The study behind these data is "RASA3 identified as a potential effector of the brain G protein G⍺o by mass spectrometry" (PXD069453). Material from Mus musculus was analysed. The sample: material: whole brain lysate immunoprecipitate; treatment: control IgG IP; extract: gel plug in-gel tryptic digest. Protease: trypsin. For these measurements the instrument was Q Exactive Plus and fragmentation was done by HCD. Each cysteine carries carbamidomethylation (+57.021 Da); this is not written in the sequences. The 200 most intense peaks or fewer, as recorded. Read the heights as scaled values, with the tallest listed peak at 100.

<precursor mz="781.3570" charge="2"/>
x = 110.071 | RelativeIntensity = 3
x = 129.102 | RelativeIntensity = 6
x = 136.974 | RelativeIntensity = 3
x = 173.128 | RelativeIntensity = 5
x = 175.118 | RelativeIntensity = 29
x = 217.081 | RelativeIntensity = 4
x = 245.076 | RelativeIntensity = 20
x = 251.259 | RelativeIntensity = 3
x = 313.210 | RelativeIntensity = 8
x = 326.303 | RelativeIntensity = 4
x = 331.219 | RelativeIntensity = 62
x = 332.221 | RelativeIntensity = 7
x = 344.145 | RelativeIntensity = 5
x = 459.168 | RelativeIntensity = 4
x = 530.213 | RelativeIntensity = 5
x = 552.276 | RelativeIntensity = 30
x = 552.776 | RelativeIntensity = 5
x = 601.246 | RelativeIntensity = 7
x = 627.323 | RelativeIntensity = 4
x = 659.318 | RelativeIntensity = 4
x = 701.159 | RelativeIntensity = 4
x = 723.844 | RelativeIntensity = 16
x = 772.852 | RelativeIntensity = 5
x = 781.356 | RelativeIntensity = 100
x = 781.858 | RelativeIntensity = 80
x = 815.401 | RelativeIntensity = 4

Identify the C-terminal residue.
Residue: arginine (R).

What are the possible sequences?
DEVDAAESTPTDRR (prob. 0.99)

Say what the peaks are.
175.118	y1
331.219	y2
552.276	y10(2+)
659.318	y12(2+)
723.844	y13(2+)
245.076	b2
344.145	b3
459.168	b4
530.213	b5
601.246	b6
313.210	y2-H2O
627.323	y5-NH3
815.401	y7-NH3
217.081	a2
781.356	prec(2+)
332.221	y2 M+1
552.776	y10(2+) M+1
781.858	prec(2+) M+1

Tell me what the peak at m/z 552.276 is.
The peak at m/z 552.276 is assigned to y10(2+), which represents the last 10 residues (AAESTPTDRR), charge 2+.

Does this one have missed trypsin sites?
It contains 1, located after R13.

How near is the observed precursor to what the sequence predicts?
Theoretical m/z = 781.3581, thus error = -1.4 ppm.